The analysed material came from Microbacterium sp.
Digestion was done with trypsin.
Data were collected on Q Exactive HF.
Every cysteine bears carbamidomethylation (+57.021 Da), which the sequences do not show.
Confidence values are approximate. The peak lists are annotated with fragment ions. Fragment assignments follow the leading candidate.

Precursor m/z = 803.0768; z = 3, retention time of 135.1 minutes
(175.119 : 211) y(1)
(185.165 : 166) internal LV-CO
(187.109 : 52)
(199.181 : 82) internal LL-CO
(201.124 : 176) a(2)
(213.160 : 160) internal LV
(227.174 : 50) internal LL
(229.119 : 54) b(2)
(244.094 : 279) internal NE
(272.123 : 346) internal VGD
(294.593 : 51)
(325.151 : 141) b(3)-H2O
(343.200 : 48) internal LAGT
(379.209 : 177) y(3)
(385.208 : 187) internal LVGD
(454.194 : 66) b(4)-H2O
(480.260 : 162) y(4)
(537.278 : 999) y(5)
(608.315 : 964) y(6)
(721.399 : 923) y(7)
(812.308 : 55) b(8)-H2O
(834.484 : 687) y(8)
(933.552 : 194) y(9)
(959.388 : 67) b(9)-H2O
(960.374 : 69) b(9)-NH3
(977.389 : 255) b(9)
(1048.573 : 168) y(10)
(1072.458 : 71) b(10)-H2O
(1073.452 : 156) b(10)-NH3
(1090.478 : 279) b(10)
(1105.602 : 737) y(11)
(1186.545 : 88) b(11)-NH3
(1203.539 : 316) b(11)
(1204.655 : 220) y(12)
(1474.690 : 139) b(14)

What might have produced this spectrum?
EVNEGEGDFLLVGDVILAGTGFR
ID confidence: 99%

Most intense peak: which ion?
m/z 537.278 corresponds to y(5), i.e. the last 5 residues (GTGFR), charge 1+.